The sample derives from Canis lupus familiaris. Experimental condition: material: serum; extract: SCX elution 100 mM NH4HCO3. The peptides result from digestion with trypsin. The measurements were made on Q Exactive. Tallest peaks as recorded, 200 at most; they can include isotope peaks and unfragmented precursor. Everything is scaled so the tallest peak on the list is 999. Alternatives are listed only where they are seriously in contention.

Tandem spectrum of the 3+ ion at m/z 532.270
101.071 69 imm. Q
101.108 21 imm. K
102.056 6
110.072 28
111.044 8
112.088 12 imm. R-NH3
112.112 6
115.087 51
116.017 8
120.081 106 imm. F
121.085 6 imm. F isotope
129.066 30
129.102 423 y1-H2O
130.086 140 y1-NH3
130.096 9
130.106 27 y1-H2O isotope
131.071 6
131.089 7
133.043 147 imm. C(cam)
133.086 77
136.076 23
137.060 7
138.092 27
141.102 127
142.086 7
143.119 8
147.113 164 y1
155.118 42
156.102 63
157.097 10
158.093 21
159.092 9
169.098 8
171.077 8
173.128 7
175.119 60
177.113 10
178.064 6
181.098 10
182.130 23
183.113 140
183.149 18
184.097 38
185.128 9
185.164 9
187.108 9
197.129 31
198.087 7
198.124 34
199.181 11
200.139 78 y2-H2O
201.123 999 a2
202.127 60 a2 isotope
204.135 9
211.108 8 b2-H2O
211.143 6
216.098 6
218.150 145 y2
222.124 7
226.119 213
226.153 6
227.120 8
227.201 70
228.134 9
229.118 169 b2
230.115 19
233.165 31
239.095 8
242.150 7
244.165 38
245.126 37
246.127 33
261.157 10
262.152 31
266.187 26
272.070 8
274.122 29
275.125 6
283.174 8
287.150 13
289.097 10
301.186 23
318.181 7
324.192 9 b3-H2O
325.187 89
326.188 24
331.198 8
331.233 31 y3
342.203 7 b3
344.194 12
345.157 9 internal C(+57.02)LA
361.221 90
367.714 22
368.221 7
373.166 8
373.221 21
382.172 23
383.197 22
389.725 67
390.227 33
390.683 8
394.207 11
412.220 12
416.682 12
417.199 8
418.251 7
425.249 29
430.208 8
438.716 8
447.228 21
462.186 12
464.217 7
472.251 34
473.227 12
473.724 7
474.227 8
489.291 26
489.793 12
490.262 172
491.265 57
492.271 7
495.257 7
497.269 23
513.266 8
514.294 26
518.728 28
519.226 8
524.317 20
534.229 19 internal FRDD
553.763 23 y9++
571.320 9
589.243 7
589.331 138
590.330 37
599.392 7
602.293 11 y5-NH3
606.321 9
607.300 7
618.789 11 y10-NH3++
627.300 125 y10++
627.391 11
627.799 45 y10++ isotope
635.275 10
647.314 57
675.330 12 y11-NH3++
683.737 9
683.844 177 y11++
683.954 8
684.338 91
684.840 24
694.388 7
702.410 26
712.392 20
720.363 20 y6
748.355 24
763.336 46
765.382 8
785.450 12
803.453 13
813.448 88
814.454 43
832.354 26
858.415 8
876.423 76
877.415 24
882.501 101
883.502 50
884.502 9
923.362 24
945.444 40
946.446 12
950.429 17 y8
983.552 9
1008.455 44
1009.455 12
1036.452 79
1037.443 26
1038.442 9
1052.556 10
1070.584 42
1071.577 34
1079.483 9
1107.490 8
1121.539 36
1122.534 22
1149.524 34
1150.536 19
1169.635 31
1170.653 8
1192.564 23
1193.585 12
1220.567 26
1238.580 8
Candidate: DLLFRDDTQC(+57.02)LAK
Assignment confidence: confident, 99%
Mods: carbamidomethylation on C10; Theoretical neutral mass: 1593.7821 Da; Share of listed intensity explained: 42%; Cleavages seen: 8 of 12; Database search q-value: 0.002; Neutral mass: 1593.788 Da; Order taken from the database: D1-L2, T8-C10